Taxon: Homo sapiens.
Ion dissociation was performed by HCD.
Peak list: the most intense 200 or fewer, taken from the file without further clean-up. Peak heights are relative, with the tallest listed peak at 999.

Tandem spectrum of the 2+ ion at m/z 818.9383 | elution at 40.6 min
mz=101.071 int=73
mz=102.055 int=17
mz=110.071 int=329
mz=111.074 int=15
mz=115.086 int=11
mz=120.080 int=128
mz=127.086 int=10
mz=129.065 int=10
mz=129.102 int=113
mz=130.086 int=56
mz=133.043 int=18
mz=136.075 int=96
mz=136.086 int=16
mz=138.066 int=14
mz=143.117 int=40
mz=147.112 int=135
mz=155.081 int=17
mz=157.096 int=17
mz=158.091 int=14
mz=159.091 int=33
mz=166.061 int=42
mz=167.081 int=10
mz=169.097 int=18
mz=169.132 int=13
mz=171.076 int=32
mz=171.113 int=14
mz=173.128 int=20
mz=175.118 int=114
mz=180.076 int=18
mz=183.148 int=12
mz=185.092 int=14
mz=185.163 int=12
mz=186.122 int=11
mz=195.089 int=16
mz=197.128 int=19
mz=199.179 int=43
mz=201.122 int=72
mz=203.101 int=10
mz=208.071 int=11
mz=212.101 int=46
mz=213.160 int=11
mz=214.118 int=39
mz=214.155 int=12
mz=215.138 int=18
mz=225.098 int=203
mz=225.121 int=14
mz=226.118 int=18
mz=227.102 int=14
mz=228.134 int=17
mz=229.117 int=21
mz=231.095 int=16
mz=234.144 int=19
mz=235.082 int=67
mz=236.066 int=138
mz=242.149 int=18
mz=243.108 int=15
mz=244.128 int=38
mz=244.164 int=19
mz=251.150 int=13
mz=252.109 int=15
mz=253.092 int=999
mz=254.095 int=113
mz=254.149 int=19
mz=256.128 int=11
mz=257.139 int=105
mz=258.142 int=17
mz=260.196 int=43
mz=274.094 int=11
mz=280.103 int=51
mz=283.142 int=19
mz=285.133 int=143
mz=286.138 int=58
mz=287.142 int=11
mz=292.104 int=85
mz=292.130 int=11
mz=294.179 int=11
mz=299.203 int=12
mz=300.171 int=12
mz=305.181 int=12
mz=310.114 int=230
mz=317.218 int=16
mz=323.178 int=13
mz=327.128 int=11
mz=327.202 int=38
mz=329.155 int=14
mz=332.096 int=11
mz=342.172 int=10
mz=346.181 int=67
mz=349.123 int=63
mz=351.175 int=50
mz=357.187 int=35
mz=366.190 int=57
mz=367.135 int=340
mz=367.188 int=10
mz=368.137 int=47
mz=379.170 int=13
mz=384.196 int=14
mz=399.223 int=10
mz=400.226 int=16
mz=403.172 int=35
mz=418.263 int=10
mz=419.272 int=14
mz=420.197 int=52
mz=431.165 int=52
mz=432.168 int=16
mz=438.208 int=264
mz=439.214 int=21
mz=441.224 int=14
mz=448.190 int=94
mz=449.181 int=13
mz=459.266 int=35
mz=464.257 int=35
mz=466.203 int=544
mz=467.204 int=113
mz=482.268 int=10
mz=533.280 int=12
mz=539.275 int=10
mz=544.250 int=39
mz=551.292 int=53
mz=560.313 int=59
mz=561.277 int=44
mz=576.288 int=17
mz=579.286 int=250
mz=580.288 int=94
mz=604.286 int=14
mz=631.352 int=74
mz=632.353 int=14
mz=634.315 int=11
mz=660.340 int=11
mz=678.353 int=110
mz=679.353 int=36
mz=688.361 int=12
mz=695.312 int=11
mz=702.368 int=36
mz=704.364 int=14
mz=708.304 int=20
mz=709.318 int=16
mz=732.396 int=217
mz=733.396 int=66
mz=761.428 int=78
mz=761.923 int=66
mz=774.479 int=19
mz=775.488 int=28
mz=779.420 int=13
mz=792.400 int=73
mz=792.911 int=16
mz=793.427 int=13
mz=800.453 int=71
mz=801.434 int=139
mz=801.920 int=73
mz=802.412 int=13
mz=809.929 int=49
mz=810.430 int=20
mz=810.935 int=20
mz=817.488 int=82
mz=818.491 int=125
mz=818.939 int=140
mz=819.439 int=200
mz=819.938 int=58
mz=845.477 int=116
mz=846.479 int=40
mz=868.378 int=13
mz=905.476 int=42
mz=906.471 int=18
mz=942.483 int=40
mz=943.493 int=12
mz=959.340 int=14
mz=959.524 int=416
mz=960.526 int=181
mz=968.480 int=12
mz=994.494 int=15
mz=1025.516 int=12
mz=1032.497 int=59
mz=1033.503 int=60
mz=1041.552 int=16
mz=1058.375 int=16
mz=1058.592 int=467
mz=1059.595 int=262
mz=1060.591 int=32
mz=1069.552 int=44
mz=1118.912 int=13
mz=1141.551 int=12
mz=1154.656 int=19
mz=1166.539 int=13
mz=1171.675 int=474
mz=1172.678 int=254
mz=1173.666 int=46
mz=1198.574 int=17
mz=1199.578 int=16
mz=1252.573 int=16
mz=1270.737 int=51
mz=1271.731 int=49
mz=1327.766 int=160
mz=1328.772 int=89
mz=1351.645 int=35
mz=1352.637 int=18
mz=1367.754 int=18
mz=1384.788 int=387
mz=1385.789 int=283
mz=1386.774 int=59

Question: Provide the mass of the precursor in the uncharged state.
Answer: 1635.862 Da, where the mass equals 2 times (m/z − 1.00728).

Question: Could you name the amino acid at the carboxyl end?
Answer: R, arginine.

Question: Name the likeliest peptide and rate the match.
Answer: DHGGVIVNITATLGNR (prob. 99%)

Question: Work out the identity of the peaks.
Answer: [(110.07, "imm. H"), (111.07, "imm. H 13C"), (129.10, "int. GV-CO"), (143.12, "int. LG-CO"), (157.10, "int. GV"), (158.09, "y1-NH3"), (171.11, "int. LG"), (175.12, "y1"), (185.16, "int. VI-CO"), (186.12, "int. VN-CO"), (195.09, "int. HG"), (197.13, "int. IT-H2O"), (213.16, "int. VI"), (214.12, "int. VN"), (215.14, "int. IT"), (225.10, "a2"), (228.13, "int. NI"), (235.08, "b2-H2O"), (252.11, "int. HGG"), (253.09, "b2"), (254.10, "b2 13C"), (292.10, "b3-H2O"), (310.11, "b3"), (327.20, "int. IVN"), (329.16, "y3-NH3"), (346.18, "y3"), (349.12, "b4-H2O"), (351.18, "int. HGGV"), (367.14, "b4"), (368.14, "b4 13C"), (438.21, "a5"), (439.21, "a5 13C"), (448.19, "b5-H2O"), (459.27, "y4"), (466.20, "b5"), (467.20, "b5 13C"), (551.29, "a6"), (560.31, "y5"), (561.28, "b6-H2O"), (579.29, "b6"), (580.29, "b6 13C"), (631.35, "y6"), (632.35, "y6 13C"), (660.34, "b7-H2O"), (678.35, "b7"), (679.35, "b7 13C"), (732.40, "y7"), (733.40, "y7 13C"), (761.43, "y15(2+)"), (761.92, "y15(2+) 13C"), (792.40, "b8"), (809.93, "precursor-H2O(2+)"), (810.43, "precursor-H2O(2+) 13C"), (810.94, "precursor-H2O(2+) 13C2"), (818.94, "precursor(2+)"), (819.44, "precursor(2+) 13C"), (819.94, "precursor(2+) 13C2"), (845.48, "y8"), (846.48, "y8 13C"), (905.48, "b9"), (959.52, "y9"), (960.53, "y9 13C"), (1058.59, "y10"), (1059.60, "y10 13C"), (1060.59, "y10 13C2"), (1154.66, "y11-NH3"), (1171.68, "y11"), (1172.68, "y11 13C"), (1270.74, "y12"), (1271.73, "y12 13C"), (1327.77, "y13"), (1328.77, "y13 13C"), (1367.75, "y14-NH3"), (1384.79, "y14"), (1385.79, "y14 13C")]